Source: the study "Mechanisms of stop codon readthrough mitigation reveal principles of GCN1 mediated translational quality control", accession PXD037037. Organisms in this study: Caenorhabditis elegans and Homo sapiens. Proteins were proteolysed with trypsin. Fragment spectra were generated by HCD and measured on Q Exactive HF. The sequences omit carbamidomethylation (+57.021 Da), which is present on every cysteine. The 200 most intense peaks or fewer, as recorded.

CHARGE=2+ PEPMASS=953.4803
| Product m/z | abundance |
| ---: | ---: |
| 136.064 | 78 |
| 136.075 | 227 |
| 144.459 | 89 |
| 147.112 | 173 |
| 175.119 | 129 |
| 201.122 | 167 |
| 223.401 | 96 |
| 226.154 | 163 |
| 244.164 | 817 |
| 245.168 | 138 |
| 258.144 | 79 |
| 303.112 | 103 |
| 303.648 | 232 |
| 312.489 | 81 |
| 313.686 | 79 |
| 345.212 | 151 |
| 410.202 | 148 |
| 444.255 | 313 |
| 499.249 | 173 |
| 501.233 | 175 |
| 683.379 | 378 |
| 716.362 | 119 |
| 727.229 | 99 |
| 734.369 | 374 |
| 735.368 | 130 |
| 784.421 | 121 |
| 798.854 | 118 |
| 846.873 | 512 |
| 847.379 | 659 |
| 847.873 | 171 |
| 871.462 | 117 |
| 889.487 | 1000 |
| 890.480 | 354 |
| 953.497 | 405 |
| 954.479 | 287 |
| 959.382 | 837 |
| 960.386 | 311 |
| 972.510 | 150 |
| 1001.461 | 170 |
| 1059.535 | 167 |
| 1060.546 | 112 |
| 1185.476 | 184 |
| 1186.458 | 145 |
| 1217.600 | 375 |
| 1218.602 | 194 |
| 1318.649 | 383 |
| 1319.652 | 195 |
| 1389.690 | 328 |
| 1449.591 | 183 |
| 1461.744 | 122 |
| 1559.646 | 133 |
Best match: SLSSAAATGTSTSTPAAPTAR
Confidence: 99%
Formula: C77H132N24O32 | Mass error: +1.1 ppm | Explained intensity: 27% | Protein: Ribosomal L1 domain-containing protein 1 (RSL1D1, O76021) | Location: 8-28 | Organism: Homo sapiens | Observed mass: 1904.946 Da | Specificity: one end was not made by the enzyme
Assignments: y(1) 175.119, b(2) 201.122, y(4) 444.255, b(6)-18 499.249, y(7) 683.379, y(8) 784.421, y(9) 871.462, y(10) 972.510, y(11) 1059.535, y(11) M+1 1060.546, y(13) 1217.600, y(13) M+1 1218.602, y(14) 1318.649, y(14) M+1 1319.652, y(15) 1389.690